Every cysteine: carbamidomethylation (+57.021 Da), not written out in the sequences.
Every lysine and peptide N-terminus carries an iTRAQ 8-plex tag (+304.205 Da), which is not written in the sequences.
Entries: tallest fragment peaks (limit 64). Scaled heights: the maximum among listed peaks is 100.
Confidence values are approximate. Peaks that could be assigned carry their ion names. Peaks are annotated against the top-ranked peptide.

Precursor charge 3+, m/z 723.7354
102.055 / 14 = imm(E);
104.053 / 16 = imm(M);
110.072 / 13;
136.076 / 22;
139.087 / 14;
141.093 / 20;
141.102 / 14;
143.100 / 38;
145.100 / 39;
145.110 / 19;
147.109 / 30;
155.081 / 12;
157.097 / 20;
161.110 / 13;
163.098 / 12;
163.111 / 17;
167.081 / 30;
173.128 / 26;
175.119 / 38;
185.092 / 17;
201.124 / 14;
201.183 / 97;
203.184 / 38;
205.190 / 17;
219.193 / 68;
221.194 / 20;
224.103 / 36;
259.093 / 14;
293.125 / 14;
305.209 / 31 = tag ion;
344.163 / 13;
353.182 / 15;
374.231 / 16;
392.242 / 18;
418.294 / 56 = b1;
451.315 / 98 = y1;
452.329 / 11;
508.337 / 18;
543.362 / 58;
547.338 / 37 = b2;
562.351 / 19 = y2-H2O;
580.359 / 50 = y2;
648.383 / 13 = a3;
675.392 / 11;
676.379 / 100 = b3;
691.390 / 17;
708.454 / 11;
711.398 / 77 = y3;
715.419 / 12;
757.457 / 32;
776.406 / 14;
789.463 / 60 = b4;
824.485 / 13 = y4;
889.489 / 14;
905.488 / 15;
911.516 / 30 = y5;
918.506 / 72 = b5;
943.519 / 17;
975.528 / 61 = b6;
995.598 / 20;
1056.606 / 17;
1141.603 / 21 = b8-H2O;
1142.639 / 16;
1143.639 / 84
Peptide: LQ(deam)EIEGPSVSIMEK [very strong, 99%]
Mods: deamidation on Q2
Theoretical neutral mass: 2168.1860 Da
Backbone bonds with an ion: 11 of 13
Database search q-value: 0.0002
Source protein: Collagen alpha-1(XIV) chain (COL14A1, Q05707)
Position in protein: 991-1004
Neutral mass: 2168.184 Da
Residues whose order the peaks leave open: P7-V9

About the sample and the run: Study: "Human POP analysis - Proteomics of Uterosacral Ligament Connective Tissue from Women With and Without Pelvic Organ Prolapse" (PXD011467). The sample derives from Homo sapiens. Conditions of this sample: material: uterosacral ligament connective tissue. The protein sample was treated with trypsin for digestion. MS/MS acquired on Q Exactive.